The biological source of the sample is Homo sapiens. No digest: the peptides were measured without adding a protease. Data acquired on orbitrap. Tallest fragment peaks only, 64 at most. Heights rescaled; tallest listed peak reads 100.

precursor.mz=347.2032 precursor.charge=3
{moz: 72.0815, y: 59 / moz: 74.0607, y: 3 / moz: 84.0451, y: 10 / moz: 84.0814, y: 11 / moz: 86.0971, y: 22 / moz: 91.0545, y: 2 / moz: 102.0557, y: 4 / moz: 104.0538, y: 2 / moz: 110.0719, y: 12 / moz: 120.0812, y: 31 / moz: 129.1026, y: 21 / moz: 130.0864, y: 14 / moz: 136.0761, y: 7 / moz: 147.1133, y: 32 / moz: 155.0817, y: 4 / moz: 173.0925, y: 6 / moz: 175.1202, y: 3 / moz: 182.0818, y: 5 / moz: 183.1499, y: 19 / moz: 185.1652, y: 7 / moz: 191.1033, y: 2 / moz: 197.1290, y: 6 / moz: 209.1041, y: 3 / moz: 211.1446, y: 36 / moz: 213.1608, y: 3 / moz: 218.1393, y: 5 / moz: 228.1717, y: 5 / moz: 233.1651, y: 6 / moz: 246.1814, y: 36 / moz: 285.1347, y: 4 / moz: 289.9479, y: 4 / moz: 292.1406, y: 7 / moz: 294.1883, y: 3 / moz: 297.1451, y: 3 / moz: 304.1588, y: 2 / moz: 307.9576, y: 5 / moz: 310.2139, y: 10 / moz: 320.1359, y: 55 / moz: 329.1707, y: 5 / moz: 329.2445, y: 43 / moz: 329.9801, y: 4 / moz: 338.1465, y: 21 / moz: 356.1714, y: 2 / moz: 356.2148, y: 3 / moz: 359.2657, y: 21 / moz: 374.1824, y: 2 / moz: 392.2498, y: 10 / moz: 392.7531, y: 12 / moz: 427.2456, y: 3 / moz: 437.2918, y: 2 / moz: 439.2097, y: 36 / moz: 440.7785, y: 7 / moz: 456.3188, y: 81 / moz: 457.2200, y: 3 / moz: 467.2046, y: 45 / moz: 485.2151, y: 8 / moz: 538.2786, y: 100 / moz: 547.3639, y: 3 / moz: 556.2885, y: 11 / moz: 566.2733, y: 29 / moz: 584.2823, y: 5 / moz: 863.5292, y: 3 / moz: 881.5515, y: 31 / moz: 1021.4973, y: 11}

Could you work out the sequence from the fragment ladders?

For precursor m/z 347.2032 and charge 3+: neutral mass 1038.588 Da.

For the y series, read from the C-terminus and start from water plus a proton (19.018):
y1 147.1133: +128.0955 = K
y2 246.1814: +99.0681 = V
y3 359.2657: +113.0843 = L/I
y4 456.3188: +97.0531 = P
End of the y ladder to MH+: 583.28 = an unassigned stretch

Beginning at a proton (1.007), read the b ions from the N-terminus:
b ion 338.1465: +337.1392 = an unassigned stretch
b ion 485.2151: +147.0686 = F
b ion 584.2823: +99.0672 = V

These steps get as far as (337.1392 Da)FVPLVK, leaving the gaps open. L stands for leucine or isoleucine, which have the same mass.

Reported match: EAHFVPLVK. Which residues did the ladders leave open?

- EAH: calculated 337.139, observed 337.1392
Calculated mass 1038.586 Da; observed 1038.588 Da.

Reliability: very strong
Labelled peaks: 147.11 (y1 +K); 74.06 (y1^2+); 246.18 (y2 +V); 359.27 (y3 +L); 456.32 (y4 +P); 338.15 (b3 +EAH); 485.22 (b4 +F); 584.28 (b5 +V); 129.10 (y1-H2O); 130.09 (y1-NH3); 228.17 (y2-H2O); 320.14 (b3-H2O); 467.20 (b4-H2O); 566.27 (b5-H2O); 102.06 (a1); 173.09 (a2); 457.22 (a4); 556.29 (a5); 183.15 (internal-PL-CO); 185.17 (internal-LV-CO); 197.13 (internal-VP); 209.10 (internal-AH); 211.14 (internal-PL); 213.16 (internal-LV); 285.13 (internal-HF); 310.21 (internal-VPL); 356.17 (internal-AHF); 72.08 (Imm-V); 84.05 (Imm-E-H2O); 84.08 (Imm-K-NH3); 86.10 (Imm-L/I); 110.07 (Imm-H); 120.08 (Imm-F)